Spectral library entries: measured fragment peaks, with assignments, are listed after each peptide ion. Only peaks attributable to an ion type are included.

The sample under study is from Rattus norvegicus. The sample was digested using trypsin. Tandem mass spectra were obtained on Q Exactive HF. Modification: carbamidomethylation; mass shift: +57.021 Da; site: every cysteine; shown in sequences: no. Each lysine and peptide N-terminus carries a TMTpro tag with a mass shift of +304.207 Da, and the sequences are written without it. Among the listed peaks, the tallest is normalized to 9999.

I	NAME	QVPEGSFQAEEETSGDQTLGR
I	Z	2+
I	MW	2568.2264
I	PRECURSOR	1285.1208
433.273 ... 9999 b1;
532.341 ... 9327 b2;
574.331 ... 4673 y5;
504.347 ... 2491 a2;
1392.624 ... 1747 y13;
934.458 ... 1712 y9;
1811.805 ... 1608 y17;
758.437 ... 1537 b4;
1192.545 ... 1480 y11;
1063.502 ... 1317 y10;
405.278 ... 1047 a1;
1321.589 ... 1043 y12;
2019.886 ... 929 y19-H2O;
1520.683 ... 924 y14;
1667.750 ... 876 y15;
1177.616 ... 826 b8;
833.411 ... 700 y8;
902.490 ... 636 b6;
1049.558 ... 611 b7;
1635.779 ... 583 b12;
746.380 ... 581 y7;
305.215 ... 568 tag ion;
1377.698 ... 563 b10;
1506.739 ... 541 b11;
175.119 ... 514 y1;
1248.656 ... 506 b9;
232.141 ... 442 y2;
815.457 ... 420 b5;
1754.782 ... 398 y16;
730.441 ... 371 a4;
1940.849 ... 366 y18;
1995.902 ... 342 b16;
1503.657 ... 340 y14-NH3;
345.225 ... 334 y3;
557.305 ... 319 y5-NH3;
556.320 ... 315 y5-H2O;
446.272 ... 285 y4;
1174.531 ... 248 y11-H2O
Posterior probability: 0.99

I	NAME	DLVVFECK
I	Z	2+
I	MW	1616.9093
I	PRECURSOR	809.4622
1617.917 ... 9999 precursor;
731.463 ... 3972 b4;
887.462 ... 3547 y4;
420.242 ... 3220 b1;
533.326 ... 2666 b2;
611.351 ... 1941 y2;
451.320 ... 1926 y1;
740.394 ... 1728 y3;
1007.574 ... 1675 b6;
878.531 ... 1631 b5;
987.534 ... 1354 y5 iso1;
986.531 ... 1136 y5;
305.215 ... 1119 tag ion;
1198.684 ... 1078 y7;
604.399 ... 889 a3;
1085.601 ... 832 y6;
1167.603 ... 500 b7;
505.331 ... 392 a2;
703.468 ... 366 a4;
850.535 ... 286 a5
Posterior probability: 0.99

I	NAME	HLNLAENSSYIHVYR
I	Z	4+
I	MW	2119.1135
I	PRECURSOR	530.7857
110.071 ... 9999 immonium H;
574.310 ... 4328 y4;
223.155 ... 2191 internal IH-CO;
251.150 ... 1902 internal IH;
437.251 ... 1638 y3;
136.076 ... 1548 immonium Y;
687.394 ... 1338 y5;
2120.123 ... 1227 precursor;
200.139 ... 1012 internal LN-CO;
228.134 ... 887 internal LN;
175.119 ... 867 y1;
338.182 ... 761 y2;
1433.735 ... 710 b10;
850.457 ... 536 y6;
1405.740 ... 458 a10;
937.493 ... 422 y7;
305.215 ... 410 tag ion;
557.283 ... 391 y4-NH3;
1252.660 ... 362 b9-H2O;
237.135 ... 361 internal HV;
1415.716 ... 355 b10-H2O;
209.140 ... 315 internal HV-CO;
1546.823 ... 295 b11;
1183.641 ... 289 b8
Posterior probability: 0.99